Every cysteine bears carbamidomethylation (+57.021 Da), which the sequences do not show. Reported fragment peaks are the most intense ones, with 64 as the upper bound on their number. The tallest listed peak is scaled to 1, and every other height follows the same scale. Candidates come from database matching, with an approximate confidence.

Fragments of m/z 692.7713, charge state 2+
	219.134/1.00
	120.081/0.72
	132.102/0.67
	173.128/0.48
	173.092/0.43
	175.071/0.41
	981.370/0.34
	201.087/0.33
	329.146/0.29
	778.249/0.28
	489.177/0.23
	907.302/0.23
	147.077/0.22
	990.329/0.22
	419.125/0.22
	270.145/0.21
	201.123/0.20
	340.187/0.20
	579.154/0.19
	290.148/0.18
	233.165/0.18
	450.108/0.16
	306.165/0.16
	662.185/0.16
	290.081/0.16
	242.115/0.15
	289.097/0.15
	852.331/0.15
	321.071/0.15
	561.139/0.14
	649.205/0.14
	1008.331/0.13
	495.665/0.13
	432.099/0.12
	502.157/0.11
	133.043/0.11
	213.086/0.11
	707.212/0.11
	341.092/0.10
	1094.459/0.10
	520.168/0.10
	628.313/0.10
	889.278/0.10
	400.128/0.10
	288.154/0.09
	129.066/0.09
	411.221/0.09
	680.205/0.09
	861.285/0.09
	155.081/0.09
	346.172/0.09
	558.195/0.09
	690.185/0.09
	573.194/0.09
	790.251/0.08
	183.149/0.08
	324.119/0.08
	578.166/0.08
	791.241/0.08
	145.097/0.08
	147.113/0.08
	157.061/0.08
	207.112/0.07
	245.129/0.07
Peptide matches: {"AEQCCEETASSI": "99%"}
Modified residues: only the fixed ones
Formula: C52H85N15O25S2
Theoretical neutral mass: 1383.5282 Da
Precursor error: -0.1 ppm
Cleavages seen: 9 of 11
Source protein: Complement component C9 (C9, P02748)
Residues: 251-262
Protein's organism: Homo sapiens
Neutral mass: 1383.528 Da
Explained peaks:
132.102  y1
133.043  imm C(cam)
173.092  a2
201.087  b2
201.123  y2-H2O
219.134  y2
288.154  y3-H2O
306.165  y3
329.146  b3
419.125  internal CEE
432.099  internal CCE-H2O
450.108  internal CCE
489.177  b4
520.168  internal CEET
578.166  internal EQCC
579.154  internal CCEE
649.205  b5
778.249  b6
889.278  b7-H2O
990.329  b8-H2O
1008.331  b8

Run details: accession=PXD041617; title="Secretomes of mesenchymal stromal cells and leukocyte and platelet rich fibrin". The biological source of the sample is Homo sapiens. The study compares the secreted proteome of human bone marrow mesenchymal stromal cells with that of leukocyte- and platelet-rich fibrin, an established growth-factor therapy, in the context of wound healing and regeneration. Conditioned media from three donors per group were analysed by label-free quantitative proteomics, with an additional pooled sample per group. Experimental condition: material: L-PRF conditioned medium; extract: conditioned medium, 3 kDa ultrafiltration. The digestion used trypsin. MS2 spectra: HCD, acquired on LTQ Orbitrap Elite.